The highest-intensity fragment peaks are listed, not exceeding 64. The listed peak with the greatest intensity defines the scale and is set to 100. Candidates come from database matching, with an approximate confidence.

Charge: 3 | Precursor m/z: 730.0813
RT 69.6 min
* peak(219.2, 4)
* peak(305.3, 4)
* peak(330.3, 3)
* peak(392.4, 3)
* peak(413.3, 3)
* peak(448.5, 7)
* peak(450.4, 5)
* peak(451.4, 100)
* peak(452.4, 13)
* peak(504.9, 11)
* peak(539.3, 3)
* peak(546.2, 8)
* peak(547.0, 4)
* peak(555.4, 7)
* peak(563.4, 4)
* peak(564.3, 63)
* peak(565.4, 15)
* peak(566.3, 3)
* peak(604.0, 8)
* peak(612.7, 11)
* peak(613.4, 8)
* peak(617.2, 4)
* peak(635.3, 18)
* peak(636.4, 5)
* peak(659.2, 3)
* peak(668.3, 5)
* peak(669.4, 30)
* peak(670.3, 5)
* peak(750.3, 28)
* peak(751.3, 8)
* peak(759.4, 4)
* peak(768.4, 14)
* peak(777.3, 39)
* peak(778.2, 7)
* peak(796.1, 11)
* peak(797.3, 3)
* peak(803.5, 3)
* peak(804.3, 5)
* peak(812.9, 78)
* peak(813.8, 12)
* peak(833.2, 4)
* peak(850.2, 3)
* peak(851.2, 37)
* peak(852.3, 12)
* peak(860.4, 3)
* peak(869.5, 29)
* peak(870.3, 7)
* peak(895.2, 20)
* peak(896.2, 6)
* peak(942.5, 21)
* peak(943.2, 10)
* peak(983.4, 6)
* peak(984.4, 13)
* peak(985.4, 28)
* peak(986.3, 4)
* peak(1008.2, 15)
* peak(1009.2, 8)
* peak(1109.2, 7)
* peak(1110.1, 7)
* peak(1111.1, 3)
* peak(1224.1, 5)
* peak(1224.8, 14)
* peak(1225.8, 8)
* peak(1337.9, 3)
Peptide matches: {"[iTRAQ8plex]-SFEQVLTDITDAIK[iTRAQ8plex]": "almost certain, 99%"}
Mods: an iTRAQ 8-plex tag on the N-terminus and an iTRAQ 8-plex tag on K14
Monoisotopic mass: 2187.2248 Da
Error: -1.3 ppm
Bond coverage: 12 of 13
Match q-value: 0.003
Order not shown by the fragments: S1-F2
Labelled peaks: 451.4 is y1, 452.4 is y1 isotope, 504.9 is b6++, 539.3 is b2, 555.4 is b7++, 564.3 is y2, 565.4 is y2 isotope, 612.7 is b8++, 617.2 is y3-H2O, 635.3 is y3, 636.4 is y3 isotope, 668.3 is b3, 669.4 is b9++, 750.3 is y4, 751.3 is y4 isotope, 768.4 is b11-H2O++ or a4, 777.3 is b11++, 796.1 is b4, 797.3 is b4 isotope, 812.9 is b12++, 851.2 is y5, 852.3 is y5 isotope, 860.4 is b13-H2O++, 869.5 is b13++, 895.2 is b5, 896.2 is b5 isotope, 1008.2 is b6, 1009.2 is b6 isotope

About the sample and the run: Biological source: Rattus rattus. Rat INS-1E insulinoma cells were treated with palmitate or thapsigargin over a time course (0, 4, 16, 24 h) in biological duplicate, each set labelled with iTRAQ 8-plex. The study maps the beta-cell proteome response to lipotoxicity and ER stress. Recorded for this sample: material: INS-1E insulinoma cells; strain: INS-1E. The proteins underwent trypsin digestion. Instrument: LTQ Orbitrap Velos, CID. The fragment scans are low resolution (about ±0.5 m/z).